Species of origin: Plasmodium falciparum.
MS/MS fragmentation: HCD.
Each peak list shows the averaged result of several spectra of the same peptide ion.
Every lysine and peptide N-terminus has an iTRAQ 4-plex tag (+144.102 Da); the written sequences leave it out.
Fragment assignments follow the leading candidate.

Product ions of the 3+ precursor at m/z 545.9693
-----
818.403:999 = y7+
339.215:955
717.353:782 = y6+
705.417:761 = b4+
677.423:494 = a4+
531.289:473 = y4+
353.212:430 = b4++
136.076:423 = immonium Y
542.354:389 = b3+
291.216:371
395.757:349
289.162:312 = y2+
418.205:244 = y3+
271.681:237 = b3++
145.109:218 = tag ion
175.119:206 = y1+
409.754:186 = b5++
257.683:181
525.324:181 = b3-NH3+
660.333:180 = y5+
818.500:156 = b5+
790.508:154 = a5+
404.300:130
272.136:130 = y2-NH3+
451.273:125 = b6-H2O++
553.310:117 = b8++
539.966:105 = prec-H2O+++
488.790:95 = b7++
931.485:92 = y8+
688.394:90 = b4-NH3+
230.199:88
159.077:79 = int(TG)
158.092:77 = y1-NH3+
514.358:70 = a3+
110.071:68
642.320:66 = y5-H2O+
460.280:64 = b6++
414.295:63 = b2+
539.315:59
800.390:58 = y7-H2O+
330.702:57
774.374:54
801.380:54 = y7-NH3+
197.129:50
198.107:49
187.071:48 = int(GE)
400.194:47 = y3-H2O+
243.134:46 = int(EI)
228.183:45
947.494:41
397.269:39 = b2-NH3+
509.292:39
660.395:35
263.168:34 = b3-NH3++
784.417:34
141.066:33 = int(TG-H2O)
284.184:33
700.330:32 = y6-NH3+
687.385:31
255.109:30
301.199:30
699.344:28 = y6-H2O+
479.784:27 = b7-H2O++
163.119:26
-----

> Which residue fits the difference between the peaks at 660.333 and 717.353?
The gap is 57.020, which matches glycine (G), residue mass 57.021.

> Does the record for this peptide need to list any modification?
None to report.

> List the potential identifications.
RLQYITGEIENR (99%)

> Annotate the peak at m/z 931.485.
m/z 931.485 is due to y8+, that is, the last 8 residues (ITGEIENR), charge 1+.

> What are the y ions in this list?
y1, y2, y3, y4, y5, y6, y7 and y8.

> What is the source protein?
Probable prefoldin subunit 6 (PFD6, Q8I3Y6), residues 76 to 87.

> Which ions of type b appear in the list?
b2, b3, b4, b5, b6, b7 and b8.